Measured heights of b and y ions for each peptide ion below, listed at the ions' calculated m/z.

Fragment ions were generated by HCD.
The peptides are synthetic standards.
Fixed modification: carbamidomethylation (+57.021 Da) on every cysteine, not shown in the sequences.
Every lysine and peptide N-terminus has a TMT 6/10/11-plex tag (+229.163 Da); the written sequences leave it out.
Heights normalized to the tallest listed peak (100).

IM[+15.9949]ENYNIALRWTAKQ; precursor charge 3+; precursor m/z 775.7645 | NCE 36
147.076 37% y1;
343.254 100% b1;
490.290 12% b2;
504.334 42% y2;
566.345 9% y7^2+;
575.371 51% y3;
601.864 9% y8^2+;
619.332 9% b3;
658.406 23% y9^2+;
676.419 70% y4;
715.427 21% y10^2+;
732.398 16% b10^2+;
733.375 28% b4;
796.959 14% y11^2+;
853.981 42% y12^2+;
862.498 88% y5;
918.502 35% y13^2+;
992.020 12% y14^2+;
1010.481 28% b6

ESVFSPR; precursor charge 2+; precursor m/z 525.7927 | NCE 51
175.119 36% y1;
272.172 24% y2;
359.213 45% b1;
446.245 100% b2;
506.272 6% y4;
545.313 57% b3;
605.341 2% y5;
692.373 21% y6;
779.414 2% b5

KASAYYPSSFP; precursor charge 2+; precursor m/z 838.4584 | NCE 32
116.071 15% y1;
263.139 12% y2;
490.302 41% b5^2+;
534.256 12% y5;
571.834 100% b6^2+;
587.428 5% b1;
620.361 10% b7^2+;
658.465 3% b2;
663.877 38% b8^2+;
707.393 52% b9^2+;
745.497 3% b3;
780.927 17% b10^2+;
816.534 10% b4;
979.598 30% b5;
1142.661 54% b6;
1326.746 3% b8;
1413.778 5% b9

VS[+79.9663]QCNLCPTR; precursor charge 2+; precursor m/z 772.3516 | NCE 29
175.119 62% y1;
276.167 5% y2;
329.239 100% b1;
373.219 74% y3;
496.237 19% b2;
533.250 38% y4;
624.296 8% b3;
646.334 24% y5;
760.377 21% y6;
784.326 9% b4;
898.369 19% b5;
920.408 28% y7;
1011.453 12% b6;
1048.466 68% y8;
1171.484 22% b7;
1215.465 15% y9

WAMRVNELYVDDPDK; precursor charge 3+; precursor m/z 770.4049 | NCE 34
294.681 9% y3^2+;
352.195 1% y4^2+;
376.276 55% y1;
387.718 6% b4^2+;
416.250 6% b1;
487.287 4% b2;
491.303 6% y2;
494.273 3% b6^2+;
558.795 22% b7^2+;
588.355 100% y3;
615.337 17% b8^2+;
618.327 3% b3;
696.868 28% b9^2+;
703.382 18% y4;
746.403 12% b10^2+;
774.428 1% b4;
803.916 36% b11^2+;
818.409 12% y5;
861.430 66% b12^2+;
917.478 6% y6;
947.483 3% y14^2+;
967.469 8% b14^2+;
1080.541 3% y7;
1116.582 2% b7;
1193.625 1% y8;
1229.666 2% b8;
1392.730 1% b9

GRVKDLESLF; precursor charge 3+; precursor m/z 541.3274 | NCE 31
166.086 100% y1;
222.150 7% b2^2+;
279.170 20% y2;
450.313 7% b4^2+;
507.827 100% b5^2+;
608.329 9% y5;
628.890 60% b7^2+;
672.406 98% b8^2+;
728.948 42% b9^2+

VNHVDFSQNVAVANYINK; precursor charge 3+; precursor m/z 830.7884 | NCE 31
290.674 4% b3^2+;
340.208 3% b4^2+;
376.276 25% y1;
397.722 22% b5^2+;
471.256 12% b6^2+;
490.319 31% y2;
514.772 10% b7^2+;
578.801 22% b8^2+;
580.340 11% b3;
603.403 37% y3;
635.823 100% b9^2+;
679.409 12% b4;
685.357 64% b10^2+;
720.875 44% b11^2+;
766.466 16% y4;
770.409 9% b12^2+;
794.436 12% b5;
880.509 21% y5;
941.504 9% b6;
951.546 26% y6;
1028.536 4% b7;
1050.615 11% y7;
1121.652 10% y8;
1220.720 3% y9